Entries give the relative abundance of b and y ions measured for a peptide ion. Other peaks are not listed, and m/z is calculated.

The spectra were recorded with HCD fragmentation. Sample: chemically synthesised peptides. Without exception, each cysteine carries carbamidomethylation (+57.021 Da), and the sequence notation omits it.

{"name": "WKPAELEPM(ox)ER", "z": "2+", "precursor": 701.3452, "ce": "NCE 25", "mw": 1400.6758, "msms": [[315.182,38,"b_2"],[544.258,44,"y_9(2+)"],[548.250,8,"y_4"],[608.306,7,"y_10(2+)"],[612.314,1,"b_5"],[677.292,4,"y_5"],[725.398,1,"b_6"],[790.376,5,"y_6"],[854.441,2,"b_7"],[919.419,4,"y_7"],[990.456,3,"y_8"],[1087.509,100,"y_9"]]}

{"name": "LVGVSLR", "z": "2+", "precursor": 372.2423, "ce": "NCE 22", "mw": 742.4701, "msms": [[213.160,18,"b_2"],[270.181,2,"b_3"],[315.700,2,"y_6(2+)"],[375.235,5,"y_3"],[474.303,2,"y_4"],[531.325,100,"y_5"],[630.393,10,"y_6"]]}

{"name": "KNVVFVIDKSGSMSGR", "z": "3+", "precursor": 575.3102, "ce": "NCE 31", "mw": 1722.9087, "msms": [[175.119,8,"y_1"],[232.140,3,"y_2"],[243.145,8,"b_2"],[319.172,7,"y_3"],[342.214,14,"b_3"],[405.200,24,"y_8(2+)"],[441.282,14,"b_4"],[450.213,8,"y_4"],[462.714,14,"y_9(2+)"],[519.256,20,"y_10(2+)"],[537.245,13,"y_5"],[565.832,4,"b_10(2+)"],[568.790,21,"y_11(2+)"],[588.350,18,"b_5"],[594.266,51,"y_6"],[642.324,37,"y_12(2+)"],[681.298,100,"y_7"],[687.419,28,"b_6"],[691.858,36,"y_13(2+)"],[741.393,21,"y_14(2+)"],[746.895,1,"b_14(2+)"],[798.414,32,"y_15(2+)"],[800.503,9,"b_7"],[809.393,21,"y_8"],[915.530,9,"b_8"],[924.420,33,"y_9"],[1037.504,18,"y_10"],[1136.573,7,"y_11"],[1283.641,7,"y_12"],[1382.710,3,"y_13"]]}

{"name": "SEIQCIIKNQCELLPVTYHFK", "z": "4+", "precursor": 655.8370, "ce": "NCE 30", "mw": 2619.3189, "msms": [[147.113,2,"y_1"],[217.082,32,"b_2"],[294.181,4,"y_2"],[330.166,6,"b_3"],[431.240,10,"y_3"],[446.240,42,"y_7(2+)"],[458.225,3,"b_4"],[502.782,3,"y_8(2+)"],[543.784,2,"b_9(2+)"],[594.303,6,"y_4"],[607.814,6,"b_10(2+)"],[618.255,6,"b_5"],[687.829,5,"b_11(2+)"],[695.351,28,"y_5"],[731.339,6,"b_6"],[752.350,7,"b_12(2+)"],[794.420,12,"y_6"],[808.892,2,"b_13(2+)"],[844.423,7,"b_7"],[888.959,2,"y_14(2+)"],[891.472,100,"y_7"],[945.501,2,"y_15(2+)"],[1004.556,7,"y_8"],[1082.058,3,"y_17(2+)"],[1086.561,2,"b_9"],[1117.641,3,"y_9"],[1214.620,3,"b_10"]]}

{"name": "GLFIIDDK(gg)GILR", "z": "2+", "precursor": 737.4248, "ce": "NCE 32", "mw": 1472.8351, "msms": [[171.113,8,"b_2"],[175.119,8,"y_1"],[288.203,6,"y_2"],[318.181,64,"b_3"],[431.265,18,"b_4"],[458.309,12,"y_4"],[522.296,11,"y_8(2+)"],[578.838,5,"y_9(2+)"],[652.372,6,"y_10(2+)"],[700.446,19,"y_5"],[708.914,2,"y_11(2+)"],[815.473,24,"y_6"],[930.500,77,"y_7"],[1043.584,100,"y_8"],[1156.668,38,"y_9"],[1303.737,9,"y_10"]]}